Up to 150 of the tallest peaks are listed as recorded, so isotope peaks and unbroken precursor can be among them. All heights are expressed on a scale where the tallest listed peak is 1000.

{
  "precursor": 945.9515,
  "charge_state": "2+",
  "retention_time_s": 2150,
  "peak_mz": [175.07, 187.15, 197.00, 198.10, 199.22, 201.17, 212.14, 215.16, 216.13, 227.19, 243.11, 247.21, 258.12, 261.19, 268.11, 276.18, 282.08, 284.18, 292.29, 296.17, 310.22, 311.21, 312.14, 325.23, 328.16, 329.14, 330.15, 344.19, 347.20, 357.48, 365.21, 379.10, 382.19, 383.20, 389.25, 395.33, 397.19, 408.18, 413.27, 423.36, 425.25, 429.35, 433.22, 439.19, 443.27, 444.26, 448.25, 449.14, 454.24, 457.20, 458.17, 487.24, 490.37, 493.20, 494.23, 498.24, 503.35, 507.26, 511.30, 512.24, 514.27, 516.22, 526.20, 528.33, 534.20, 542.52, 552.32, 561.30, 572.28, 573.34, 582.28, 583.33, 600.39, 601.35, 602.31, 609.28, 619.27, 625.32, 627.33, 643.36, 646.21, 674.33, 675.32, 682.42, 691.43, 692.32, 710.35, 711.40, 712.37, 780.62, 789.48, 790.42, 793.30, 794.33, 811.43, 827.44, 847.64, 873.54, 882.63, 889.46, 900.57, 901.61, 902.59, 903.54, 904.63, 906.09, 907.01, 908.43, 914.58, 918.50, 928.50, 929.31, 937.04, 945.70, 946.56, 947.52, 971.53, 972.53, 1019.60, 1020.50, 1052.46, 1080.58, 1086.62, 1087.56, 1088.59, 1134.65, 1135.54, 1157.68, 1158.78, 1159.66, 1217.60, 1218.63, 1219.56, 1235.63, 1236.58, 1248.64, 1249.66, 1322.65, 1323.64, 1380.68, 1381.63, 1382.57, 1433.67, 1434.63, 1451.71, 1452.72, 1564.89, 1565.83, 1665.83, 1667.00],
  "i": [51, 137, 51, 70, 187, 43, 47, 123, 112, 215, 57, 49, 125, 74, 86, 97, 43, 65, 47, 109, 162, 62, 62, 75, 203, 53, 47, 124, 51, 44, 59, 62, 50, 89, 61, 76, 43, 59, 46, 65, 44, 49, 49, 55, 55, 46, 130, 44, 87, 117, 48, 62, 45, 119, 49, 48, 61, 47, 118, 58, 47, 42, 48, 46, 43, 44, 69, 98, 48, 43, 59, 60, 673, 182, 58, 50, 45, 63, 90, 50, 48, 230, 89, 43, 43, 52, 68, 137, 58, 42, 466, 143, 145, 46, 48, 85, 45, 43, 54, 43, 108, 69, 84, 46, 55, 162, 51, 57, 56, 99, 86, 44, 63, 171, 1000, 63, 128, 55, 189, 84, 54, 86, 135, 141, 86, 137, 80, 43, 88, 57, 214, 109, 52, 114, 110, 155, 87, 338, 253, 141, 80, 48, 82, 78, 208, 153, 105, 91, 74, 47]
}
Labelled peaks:
600.39: y5
789.48: y14-H2O(2+)
674.33: b6
1217.60: y11
601.35: y5+i
1380.68: y12
711.40: y6-NH3
1086.62: y10
971.53: y9
258.12: y2-H2O
493.20: b5-H2O
511.30: b5
296.17: b3
1218.63: y11+i
276.18: y2
383.20: b4
675.32: b6+i
268.11: a3
827.44: y7
1381.63: y12+i
710.35: y6-H2O
937.04: precursor-H2O(2+)
389.25: y3
503.35: y4
583.33: y5-NH3
365.21: b4-H2O
712.37: y6-NH3+i
914.58: y8
972.53: y9+i
609.28: y11(2+)
646.21: a6
Top candidate: [-17.0265]-QAISQYMDGSVQPNIEK
ID confidence: near certain
Monoisotopic mass: 1889.8829 Da
Error: +2.9 ppm
Share of listed intensity explained: 28%
Bond coverage: 12 of 16
Measured neutral mass: 1889.888 Da
Order not shown by the fragments: Q1-I3, V11-Q12, E16-K17

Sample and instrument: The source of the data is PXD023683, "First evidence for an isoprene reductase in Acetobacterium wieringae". Experimental condition: organism: enrichment culture (Acetobacterium wieringae and Comamonas sp.); material: cells; medium: H2/bicarbonate minimal medium; treatment: no isoprene; time: 10 days. The enzyme used for digestion was trypsin. Setup: Orbitrap Fusion Lumos, HCD. Fragment m/z values are accurate only to about 0.5.